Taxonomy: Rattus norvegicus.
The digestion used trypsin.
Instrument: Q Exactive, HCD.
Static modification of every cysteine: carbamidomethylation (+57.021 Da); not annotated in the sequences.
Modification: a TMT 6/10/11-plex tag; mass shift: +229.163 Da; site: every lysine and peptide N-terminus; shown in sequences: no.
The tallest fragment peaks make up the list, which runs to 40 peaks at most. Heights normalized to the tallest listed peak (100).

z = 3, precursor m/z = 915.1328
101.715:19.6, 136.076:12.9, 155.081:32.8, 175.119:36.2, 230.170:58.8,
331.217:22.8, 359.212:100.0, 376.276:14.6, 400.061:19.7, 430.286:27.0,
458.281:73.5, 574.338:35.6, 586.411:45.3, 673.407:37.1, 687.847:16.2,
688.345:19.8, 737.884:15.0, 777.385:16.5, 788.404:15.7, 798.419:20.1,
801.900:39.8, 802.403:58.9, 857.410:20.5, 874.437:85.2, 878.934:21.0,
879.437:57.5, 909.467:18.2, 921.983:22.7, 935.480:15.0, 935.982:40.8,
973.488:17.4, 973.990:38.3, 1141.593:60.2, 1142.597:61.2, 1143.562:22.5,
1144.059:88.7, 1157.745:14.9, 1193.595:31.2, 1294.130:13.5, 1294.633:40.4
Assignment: EVPGADRYQEVEPGIPGSAATSQR (probable, 90%)
PTMs: only the fixed ones | Elemental formula: C114[13C]4H188N33[15N]O41 | Calculated monoisotopic mass: 2742.3776 Da | Precursor error: -0.4 ppm | Matched intensity: 62% | Backbone bonds with an ion: 9 of 23 | Precursor neutral mass: 2742.377 Da | Residues the ladder does not order: P3-D6, R7-E10, V11-E12, P13-G14, G17-Q23
Interpreted peaks:
y1+	175.119
y8+	777.385
y9+	874.437
y12+	1141.593
y18++	973.488
y22++	1143.562
b1+	359.212
b2+	458.281
b6+	798.419
b10++	687.847
b12++	801.900
b14++	878.934
b15++	935.480
y9-NH3+	857.410
a1+	331.217
a2+	430.286
int. PG	155.081
imm. Y	136.076
intact tag	230.170
b10++ M+1	688.345
b12++ M+1	802.403
y18++ M+1	973.990
y12+ M+1	1142.597